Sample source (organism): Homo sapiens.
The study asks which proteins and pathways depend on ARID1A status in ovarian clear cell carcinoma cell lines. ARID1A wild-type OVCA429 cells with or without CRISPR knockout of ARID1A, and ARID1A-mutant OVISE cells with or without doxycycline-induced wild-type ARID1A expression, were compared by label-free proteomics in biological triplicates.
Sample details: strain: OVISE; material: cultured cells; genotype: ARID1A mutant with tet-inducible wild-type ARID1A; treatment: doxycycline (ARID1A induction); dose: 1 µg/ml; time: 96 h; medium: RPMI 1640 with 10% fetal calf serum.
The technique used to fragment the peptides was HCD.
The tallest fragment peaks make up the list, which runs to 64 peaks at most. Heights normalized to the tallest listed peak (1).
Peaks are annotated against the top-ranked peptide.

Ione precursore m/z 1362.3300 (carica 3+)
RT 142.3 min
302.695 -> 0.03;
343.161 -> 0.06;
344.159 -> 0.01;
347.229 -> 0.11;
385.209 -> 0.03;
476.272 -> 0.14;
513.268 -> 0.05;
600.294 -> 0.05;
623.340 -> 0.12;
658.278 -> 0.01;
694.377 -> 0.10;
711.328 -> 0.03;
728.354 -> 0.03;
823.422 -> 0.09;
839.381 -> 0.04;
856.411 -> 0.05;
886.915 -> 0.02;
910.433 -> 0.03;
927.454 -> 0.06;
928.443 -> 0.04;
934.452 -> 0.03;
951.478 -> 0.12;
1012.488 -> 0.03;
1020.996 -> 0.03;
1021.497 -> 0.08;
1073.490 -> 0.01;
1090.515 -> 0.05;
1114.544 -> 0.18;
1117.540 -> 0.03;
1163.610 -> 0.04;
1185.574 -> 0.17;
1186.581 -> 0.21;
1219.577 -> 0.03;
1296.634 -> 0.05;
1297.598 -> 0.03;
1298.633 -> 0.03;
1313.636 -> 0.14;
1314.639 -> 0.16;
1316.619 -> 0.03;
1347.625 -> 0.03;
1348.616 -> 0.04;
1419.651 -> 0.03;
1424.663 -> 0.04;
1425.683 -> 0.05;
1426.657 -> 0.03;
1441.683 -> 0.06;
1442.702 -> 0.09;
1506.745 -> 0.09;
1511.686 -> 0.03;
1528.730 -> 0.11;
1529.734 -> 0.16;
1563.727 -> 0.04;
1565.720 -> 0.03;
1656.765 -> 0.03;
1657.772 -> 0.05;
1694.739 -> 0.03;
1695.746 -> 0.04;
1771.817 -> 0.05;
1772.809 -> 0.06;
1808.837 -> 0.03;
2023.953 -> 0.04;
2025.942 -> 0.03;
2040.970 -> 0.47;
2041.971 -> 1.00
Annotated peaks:
m/z 347.23: y3
m/z 476.27: y4
m/z 623.34: y5
m/z 694.38: y6
m/z 823.42: y7
m/z 951.48: y8
m/z 1114.54: y9
m/z 1185.57: y10
m/z 1313.64: y11
m/z 1528.73: y13
m/z 1657.77: y14
m/z 1772.81: y15
m/z 2041.97: y18
m/z 1021.50: y18^2
m/z 934.45: y8-17
m/z 1424.66: y12-17
m/z 2023.95: y18-18
m/z 1012.49: y18-18^2
m/z 344.16: internal SQQ
m/z 385.21: internal GIVD
m/z 1186.58: y10 13C
m/z 1314.64: y11 13C
m/z 1529.73: y13 13C
Ranking:
  KGDYYRYLAEVAAGDDKKGIVDQ(+0.98)SQQAYQEAFEISK 0.50
  KGDYYRYLAEVAAGDDKKGIVDQSQQAYQEAFEISK as its M+1 isotope 0.30
Deamidation and a 13C precursor both add about 1 Da.
Measured neutral mass: 4083.968 Da